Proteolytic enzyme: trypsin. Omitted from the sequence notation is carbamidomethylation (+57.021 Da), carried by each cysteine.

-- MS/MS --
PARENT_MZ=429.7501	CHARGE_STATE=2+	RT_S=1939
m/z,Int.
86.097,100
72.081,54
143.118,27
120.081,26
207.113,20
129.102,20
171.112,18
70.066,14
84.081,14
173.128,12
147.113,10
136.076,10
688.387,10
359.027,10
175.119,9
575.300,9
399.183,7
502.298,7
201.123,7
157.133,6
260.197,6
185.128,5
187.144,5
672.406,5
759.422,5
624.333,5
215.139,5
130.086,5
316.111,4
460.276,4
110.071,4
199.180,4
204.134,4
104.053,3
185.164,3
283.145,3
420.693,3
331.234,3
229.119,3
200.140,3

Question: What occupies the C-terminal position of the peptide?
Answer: K, that is, lysine.

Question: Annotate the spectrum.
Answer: 72.081: V immonium | 84.081: K-17 immonium | 86.097: L/I immonium | 129.102: y1-18 | 130.086: y1-17 | 143.118: a2 | 147.113: y1 | 157.133: internal-AI-28 | 171.112: b2 | 185.128: internal-AI | 201.123: internal-ID-28 | 229.119: internal-ID | 260.197: y2 | 316.111: internal-DEA | 331.234: y3 | 460.276: y4 | 575.300: y5 | 688.387: y6 | 759.422: y7

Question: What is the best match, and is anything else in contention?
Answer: VAIDEALK (confidence 0.99)

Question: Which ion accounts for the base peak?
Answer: The signal at m/z 86.097 is annotated L/I immonium: the immonium ion of leucine or isoleucine.

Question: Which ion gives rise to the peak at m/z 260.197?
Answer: Peak at m/z 260.197, assigned y2: the last 2 residues (LK), charge 1+.

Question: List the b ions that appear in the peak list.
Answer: b2.

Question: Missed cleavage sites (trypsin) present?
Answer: Missed sites: 0.